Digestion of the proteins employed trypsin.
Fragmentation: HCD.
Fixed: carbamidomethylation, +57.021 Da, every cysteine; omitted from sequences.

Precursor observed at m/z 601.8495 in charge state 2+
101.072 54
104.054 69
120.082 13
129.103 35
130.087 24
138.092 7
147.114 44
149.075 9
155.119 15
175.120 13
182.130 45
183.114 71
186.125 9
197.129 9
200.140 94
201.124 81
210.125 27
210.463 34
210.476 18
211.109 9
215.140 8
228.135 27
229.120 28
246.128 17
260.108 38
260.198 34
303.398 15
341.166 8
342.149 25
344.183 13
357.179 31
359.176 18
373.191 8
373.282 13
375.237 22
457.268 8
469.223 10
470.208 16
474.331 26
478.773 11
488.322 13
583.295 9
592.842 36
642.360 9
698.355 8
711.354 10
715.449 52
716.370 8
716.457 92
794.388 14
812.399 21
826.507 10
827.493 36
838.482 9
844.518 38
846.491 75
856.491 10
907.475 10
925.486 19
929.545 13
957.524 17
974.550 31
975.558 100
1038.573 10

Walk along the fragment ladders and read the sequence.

Precursor m/z 601.8495, charge 2+, neutral mass 1201.684 Da.

We read the y series from the C-terminus, starting from water plus a proton (19.018):
y1 147.114: +128.096 = K
y2 260.198: +113.084 = L/I
y3 373.282: +113.084 = L/I
y4 474.331: +101.049 = T
y6 716.457: +242.126 = a gap consistent with E + L/I, or K + N
y7 844.518: +128.061 = Q
y8 975.558: +131.040 = M
From the end of the y ladder to the whole peptide (MH+): 227.13 = a gap consistent with A + R, or L/I + N, or Q + V

b series from the N-terminal end, starting value H+ (1.007):
b2 228.135: +227.128 = a gap consistent with A + R, or L/I + N, or Q + V
b3 359.176: +131.041 = M

Result: [227.128 Da]MQ[242.126 Da]TLLK, incomplete where a mass is shown. Any L could be I.

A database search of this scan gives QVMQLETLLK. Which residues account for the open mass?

227.128 = QV (calculated 227.127)
242.126 = LE (calculated 242.127)
Calculated mass 1201.674 Da; observed 1201.684 Da.

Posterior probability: 99%
Fragment matches:
101.072	a1
104.054	immonium M
129.103	y1-H2O
130.087	y1-NH3
147.114	y1
197.129	int TL-H2O
200.140	a2
210.125	b2-H2O
211.109	b2-NH3
215.140	int TL
228.135	b2
260.108	int MQ
260.198	y2
341.166	b3-H2O
342.149	b3-NH3
344.183	int LET
359.176	b3
373.191	int MQL
373.282	y3
457.268	int LETL
469.223	b4-H2O
470.208	b4-NH3
474.331	y4
583.295	b5-NH3
592.842	precursor-H2O 2+
711.354	b6-H2O
716.457	y6
812.399	b7-H2O
826.507	y7-H2O
827.493	y7-NH3
844.518	y7
925.486	b8-H2O
975.558	y8
1038.573	b9-H2O
Another precursor seems to contribute: DLQMINISLR, charge 2, m/z 601.84; its peaks: y1 175.120, b2 229.120, b3 357.179, y3 375.237, y4 488.322, y6 715.449, y7 846.491, y8 974.550